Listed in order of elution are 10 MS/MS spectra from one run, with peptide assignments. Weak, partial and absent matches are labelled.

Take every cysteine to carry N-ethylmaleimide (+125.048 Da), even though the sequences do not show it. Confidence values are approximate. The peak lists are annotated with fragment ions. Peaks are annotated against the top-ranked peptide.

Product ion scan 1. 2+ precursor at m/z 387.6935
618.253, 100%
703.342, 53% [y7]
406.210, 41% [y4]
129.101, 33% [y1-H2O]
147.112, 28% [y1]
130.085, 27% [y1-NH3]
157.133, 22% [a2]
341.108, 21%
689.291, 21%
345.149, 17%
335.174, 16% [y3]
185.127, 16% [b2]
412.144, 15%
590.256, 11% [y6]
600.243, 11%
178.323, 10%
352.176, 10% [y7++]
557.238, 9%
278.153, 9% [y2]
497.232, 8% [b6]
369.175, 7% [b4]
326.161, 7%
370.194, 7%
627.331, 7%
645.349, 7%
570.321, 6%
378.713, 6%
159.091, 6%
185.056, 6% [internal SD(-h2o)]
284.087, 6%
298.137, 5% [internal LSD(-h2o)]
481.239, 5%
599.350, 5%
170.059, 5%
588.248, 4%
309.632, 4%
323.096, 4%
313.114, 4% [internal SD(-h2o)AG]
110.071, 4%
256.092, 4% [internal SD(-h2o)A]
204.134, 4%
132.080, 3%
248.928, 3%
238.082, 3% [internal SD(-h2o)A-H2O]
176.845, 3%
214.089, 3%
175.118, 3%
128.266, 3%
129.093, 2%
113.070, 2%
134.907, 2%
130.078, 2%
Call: ALSD(-h2o)AGMK
Estimated confidence: toss-up
Next best: ALS(-h2o)DAGMK (toss-up)
Too few site-determining ions to place the modification firmly.
Precursor neutral mass: 773.372 Da

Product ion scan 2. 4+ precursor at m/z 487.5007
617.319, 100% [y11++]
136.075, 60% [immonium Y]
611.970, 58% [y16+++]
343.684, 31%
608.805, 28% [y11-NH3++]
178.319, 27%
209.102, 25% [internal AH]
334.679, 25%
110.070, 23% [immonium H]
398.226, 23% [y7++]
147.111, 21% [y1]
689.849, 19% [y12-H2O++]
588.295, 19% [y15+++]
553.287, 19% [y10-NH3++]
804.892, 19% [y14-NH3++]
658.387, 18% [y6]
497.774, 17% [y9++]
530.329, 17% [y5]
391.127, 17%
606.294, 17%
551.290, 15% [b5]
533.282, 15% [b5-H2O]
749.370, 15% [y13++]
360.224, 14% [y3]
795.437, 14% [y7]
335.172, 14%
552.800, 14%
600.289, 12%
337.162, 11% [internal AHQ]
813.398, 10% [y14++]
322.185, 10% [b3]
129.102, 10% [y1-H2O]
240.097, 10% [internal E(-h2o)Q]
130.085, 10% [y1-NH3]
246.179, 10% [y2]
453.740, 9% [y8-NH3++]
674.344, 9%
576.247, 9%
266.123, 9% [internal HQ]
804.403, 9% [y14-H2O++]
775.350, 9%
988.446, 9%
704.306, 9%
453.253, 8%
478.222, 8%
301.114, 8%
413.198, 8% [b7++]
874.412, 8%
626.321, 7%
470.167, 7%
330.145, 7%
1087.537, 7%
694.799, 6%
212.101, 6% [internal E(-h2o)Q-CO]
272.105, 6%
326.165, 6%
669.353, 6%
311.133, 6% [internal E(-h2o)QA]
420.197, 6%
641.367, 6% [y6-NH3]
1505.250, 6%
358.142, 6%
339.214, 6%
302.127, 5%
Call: LAHQTYE(-h2o)QAQHQAVNVK
Estimated confidence: likely
Next best: LAHQT(-h2o)YEQAQHQAVNVK (long shot)
Too few site-determining ions to place the modification firmly.
Precursor neutral mass: 1945.974 Da

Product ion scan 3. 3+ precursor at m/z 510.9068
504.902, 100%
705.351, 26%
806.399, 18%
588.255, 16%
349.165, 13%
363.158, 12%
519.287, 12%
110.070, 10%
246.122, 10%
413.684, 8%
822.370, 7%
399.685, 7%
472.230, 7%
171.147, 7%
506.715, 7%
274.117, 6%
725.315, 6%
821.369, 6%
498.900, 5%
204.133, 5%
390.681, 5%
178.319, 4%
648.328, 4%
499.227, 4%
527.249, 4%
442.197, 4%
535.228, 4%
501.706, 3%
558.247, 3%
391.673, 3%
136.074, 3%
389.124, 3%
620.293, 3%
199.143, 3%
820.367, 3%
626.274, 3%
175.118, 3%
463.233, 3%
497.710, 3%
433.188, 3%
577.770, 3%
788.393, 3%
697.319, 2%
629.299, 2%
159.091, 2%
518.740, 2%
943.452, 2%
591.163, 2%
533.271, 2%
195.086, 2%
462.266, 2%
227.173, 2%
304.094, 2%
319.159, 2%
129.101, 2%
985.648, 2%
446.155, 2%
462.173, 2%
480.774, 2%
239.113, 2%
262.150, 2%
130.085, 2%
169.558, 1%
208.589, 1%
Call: none found
Precursor neutral mass: 1529.699 Da

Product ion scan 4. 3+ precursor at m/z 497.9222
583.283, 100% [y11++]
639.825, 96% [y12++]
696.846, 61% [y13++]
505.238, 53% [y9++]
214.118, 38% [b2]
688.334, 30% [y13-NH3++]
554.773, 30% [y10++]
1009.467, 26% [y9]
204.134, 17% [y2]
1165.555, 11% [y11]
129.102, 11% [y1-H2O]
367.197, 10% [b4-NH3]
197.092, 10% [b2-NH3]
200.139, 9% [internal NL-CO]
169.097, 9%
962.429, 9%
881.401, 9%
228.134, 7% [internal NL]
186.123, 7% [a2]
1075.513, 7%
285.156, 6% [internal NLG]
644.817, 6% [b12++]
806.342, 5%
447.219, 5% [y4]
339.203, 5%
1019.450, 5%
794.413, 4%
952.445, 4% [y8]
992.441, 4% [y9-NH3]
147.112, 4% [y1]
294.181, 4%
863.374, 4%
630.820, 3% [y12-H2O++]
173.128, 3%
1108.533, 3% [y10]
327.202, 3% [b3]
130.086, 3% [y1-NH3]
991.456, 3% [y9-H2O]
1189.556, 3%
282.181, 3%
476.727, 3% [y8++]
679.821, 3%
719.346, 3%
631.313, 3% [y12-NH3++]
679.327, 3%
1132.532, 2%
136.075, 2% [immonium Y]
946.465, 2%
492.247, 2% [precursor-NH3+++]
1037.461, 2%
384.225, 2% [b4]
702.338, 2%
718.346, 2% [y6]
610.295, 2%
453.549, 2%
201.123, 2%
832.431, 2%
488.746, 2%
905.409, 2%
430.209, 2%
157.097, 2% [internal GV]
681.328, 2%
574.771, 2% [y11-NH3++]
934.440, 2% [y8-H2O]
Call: VNLGVGAYRDNEGK
Estimated confidence: near certain
Modified residues: none
Elemental formula: C63H102N20O22
Precursor neutral mass: 1490.745 Da
Residues the ladder does not order: A7-Y8, R9-D10, N11-E12

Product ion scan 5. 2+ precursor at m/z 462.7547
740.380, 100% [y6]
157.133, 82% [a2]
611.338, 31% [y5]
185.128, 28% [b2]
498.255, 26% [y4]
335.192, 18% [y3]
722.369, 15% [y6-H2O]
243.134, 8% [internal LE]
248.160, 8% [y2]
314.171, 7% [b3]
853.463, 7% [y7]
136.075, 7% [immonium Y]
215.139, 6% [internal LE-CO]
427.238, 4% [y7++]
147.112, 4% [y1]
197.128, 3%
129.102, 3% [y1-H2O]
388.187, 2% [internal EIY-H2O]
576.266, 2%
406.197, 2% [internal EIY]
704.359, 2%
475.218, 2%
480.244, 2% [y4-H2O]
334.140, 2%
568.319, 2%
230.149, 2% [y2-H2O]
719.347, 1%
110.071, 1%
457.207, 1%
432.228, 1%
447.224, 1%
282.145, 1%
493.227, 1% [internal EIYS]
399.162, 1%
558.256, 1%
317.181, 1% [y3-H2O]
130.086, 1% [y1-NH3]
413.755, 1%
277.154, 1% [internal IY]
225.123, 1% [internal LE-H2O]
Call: ALEIYSTK
Estimated confidence: near certain
Modified residues: none
Elemental formula: C42H69N9O14
Precursor neutral mass: 923.495 Da
Termini: one end was not made by the enzyme
Residues the ladder does not order: none

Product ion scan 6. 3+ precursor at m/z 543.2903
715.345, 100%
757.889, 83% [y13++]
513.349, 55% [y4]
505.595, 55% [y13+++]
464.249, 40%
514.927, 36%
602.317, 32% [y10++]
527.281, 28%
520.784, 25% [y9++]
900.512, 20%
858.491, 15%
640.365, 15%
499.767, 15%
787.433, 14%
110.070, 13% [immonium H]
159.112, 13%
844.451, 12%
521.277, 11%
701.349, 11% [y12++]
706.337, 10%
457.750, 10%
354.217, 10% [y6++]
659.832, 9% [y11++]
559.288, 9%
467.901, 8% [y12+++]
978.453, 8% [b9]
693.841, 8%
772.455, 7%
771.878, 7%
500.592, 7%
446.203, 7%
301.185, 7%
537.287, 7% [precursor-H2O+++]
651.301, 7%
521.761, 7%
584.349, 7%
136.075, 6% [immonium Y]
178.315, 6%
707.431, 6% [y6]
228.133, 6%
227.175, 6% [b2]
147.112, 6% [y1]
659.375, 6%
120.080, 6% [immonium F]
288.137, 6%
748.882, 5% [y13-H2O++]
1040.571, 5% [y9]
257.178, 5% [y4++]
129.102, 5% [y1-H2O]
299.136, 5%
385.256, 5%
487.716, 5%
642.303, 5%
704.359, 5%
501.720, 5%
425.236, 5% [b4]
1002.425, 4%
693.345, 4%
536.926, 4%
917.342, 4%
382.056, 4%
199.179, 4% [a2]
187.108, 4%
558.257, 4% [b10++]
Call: ILT(-h2o)DYGFEGHPLRK
Estimated confidence: likely
Next best: ILTD(-h2o)YGFEGHPLRK (long shot)
Too few site-determining ions to place the modification firmly.
Precursor neutral mass: 1626.849 Da

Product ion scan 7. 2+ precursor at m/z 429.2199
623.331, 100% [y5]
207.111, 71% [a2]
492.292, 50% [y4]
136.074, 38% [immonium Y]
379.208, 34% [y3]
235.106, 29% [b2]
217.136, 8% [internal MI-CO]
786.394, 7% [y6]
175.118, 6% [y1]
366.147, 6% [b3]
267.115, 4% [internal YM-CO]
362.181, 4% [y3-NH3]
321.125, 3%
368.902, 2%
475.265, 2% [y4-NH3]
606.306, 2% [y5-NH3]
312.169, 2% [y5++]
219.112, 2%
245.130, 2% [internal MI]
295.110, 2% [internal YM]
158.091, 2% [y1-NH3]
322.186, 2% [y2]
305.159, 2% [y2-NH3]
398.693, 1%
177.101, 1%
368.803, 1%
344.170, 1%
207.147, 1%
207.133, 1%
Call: AYMIGFR
Estimated confidence: near certain
Modified residues: none
Elemental formula: C40H60N10O9S
Precursor neutral mass: 856.425 Da
Termini: one end was not made by the enzyme
Residues the ladder does not order: none

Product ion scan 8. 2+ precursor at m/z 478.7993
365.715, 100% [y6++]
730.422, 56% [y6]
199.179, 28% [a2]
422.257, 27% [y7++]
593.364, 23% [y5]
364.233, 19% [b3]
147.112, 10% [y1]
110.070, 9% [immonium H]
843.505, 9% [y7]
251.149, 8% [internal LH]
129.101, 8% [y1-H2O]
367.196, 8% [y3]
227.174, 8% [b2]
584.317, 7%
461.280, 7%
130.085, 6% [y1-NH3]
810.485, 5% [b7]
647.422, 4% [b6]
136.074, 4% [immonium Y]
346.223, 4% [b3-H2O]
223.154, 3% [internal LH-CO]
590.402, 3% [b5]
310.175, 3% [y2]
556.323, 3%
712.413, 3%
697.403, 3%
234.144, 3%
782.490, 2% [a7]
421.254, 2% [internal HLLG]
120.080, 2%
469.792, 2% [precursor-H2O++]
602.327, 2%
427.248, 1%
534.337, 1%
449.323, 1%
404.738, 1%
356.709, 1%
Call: LLHLLGYK
Estimated confidence: near certain
Modified residues: none
Elemental formula: C47H77N11O10
Precursor neutral mass: 955.584 Da
Termini: one end was not made by the enzyme
Residues the ladder does not order: none

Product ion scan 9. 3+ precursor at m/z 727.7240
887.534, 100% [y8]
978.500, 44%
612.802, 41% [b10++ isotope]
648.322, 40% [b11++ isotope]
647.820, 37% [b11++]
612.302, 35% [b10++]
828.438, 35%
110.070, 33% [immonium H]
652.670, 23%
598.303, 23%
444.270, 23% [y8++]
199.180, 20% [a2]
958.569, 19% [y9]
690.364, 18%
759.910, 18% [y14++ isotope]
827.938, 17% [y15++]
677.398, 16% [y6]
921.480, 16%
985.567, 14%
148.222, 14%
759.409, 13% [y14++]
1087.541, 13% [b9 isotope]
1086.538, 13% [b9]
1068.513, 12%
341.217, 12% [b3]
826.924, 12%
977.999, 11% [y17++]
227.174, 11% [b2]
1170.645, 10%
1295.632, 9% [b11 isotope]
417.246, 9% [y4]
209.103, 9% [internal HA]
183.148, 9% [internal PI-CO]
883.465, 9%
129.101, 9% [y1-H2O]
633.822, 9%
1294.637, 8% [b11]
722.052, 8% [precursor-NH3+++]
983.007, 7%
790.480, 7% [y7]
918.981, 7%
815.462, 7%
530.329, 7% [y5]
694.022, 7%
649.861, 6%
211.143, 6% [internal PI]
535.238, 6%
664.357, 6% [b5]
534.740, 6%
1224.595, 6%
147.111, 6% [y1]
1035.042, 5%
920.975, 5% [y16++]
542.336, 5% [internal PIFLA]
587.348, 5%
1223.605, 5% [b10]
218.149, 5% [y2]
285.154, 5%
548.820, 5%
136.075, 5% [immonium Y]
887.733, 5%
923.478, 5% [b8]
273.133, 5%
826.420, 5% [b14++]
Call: LLNWHATSYHAPIFLAQAK
Estimated confidence: near certain
Modified residues: none
Elemental formula: C104H153N27O25
Precursor neutral mass: 2180.150 Da
Termini: one end was not made by the enzyme
Residues the ladder does not order: A6-S8, A16-Q17

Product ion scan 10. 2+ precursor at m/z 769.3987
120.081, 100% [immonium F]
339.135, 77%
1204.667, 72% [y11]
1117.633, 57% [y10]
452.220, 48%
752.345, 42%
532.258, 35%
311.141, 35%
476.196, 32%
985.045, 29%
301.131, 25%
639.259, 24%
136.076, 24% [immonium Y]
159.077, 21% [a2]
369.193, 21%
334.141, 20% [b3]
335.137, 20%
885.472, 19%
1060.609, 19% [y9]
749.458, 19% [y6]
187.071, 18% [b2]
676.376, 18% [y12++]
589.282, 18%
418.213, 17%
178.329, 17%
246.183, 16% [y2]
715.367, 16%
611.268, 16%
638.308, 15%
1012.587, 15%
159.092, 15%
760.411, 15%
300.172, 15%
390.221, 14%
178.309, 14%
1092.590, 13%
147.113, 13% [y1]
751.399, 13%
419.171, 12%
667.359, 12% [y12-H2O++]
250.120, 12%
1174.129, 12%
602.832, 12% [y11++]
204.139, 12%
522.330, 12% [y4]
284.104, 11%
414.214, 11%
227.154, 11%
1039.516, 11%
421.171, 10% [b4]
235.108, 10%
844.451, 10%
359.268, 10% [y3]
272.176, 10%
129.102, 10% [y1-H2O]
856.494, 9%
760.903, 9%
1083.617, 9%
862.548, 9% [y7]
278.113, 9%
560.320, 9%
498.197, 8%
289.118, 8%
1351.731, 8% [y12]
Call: DAFSGN(-nh3)TINLYIVK
Estimated confidence: likely
Precursor neutral mass: 1536.783 Da

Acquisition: Species listed for the study: Yarrowia lipolytica and Rhodotorula toruloides. Recorded for this sample: strain: IFO0880; material: cells; method: label-free data-dependent acquisition, Orbitrap Fusion Lumos. The protein sample was treated with trypsin for digestion. Peptides were fragmented with HCD.